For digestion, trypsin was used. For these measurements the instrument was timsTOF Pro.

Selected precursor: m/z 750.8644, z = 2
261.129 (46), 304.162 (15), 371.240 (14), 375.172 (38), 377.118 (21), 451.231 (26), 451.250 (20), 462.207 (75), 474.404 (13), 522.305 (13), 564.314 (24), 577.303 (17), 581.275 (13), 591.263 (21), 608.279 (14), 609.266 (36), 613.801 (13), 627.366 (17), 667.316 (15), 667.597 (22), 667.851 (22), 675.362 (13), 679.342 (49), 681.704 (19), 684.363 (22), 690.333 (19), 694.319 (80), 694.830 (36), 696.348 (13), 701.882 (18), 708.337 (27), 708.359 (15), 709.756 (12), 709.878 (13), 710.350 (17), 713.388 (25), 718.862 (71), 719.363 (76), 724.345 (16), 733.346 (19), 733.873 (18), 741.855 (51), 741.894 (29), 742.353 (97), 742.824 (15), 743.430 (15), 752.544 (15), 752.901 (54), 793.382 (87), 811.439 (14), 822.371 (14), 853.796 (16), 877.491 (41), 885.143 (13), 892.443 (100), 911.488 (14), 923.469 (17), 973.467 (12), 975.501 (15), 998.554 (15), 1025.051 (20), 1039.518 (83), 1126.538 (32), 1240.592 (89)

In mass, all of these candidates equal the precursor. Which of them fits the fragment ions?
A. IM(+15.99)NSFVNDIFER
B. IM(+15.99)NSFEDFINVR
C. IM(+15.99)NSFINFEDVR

Answer: A
Number of matched b and y ions: 16 for A, 9 for B and 9 for C.

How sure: 0.98
Fragment assignments: b2 261.13; y2 304.16; b3 375.17; y3 451.23; b4 462.21; y4 564.31; a5 581.28; b5-18 591.26; b5 609.27; y5 679.34; b6-18 690.33; y11^2 694.32; b6 708.34; p-64^2 718.86; p-64^2 13C 719.36; p-18^2 741.86; p-17^2 742.35; y6 793.38; b7 822.37; y7 892.44; y8 1039.52; y9 1126.54; y10 1240.59